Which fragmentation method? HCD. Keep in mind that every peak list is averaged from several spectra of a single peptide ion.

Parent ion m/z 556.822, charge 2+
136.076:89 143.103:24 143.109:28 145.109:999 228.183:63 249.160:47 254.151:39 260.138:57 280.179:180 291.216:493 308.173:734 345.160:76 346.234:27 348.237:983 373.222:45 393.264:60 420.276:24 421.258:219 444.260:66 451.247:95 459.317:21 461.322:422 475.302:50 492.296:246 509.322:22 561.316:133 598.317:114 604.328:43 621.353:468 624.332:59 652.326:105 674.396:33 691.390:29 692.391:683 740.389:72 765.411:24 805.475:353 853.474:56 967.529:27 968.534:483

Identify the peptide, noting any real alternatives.
(+144.10)-YIAC(+57.02)IGK(+144.10) (prob. 0.99)

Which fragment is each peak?
  136.076 imm Y
  145.109 intact tag
  280.179 a1
  291.216 y1
  308.173 b1
  345.160 internal IAC(+57.02)
  348.237 y2
  393.264 a2
  421.258 b2
  461.322 y3
  492.296 b3
  604.328 y4-NH3
  621.353 y4
  624.332 a4
  652.326 b4
  692.391 y5
  765.411 b5
  805.475 y6

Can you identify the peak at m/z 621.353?
Peak m/z 621.353 -> y4: the last 4 residues (CIGK), charge 1+.

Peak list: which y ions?
y1, y2, y3, y4, y5 and y6.

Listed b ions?
b1, b2, b3, b4 and b5.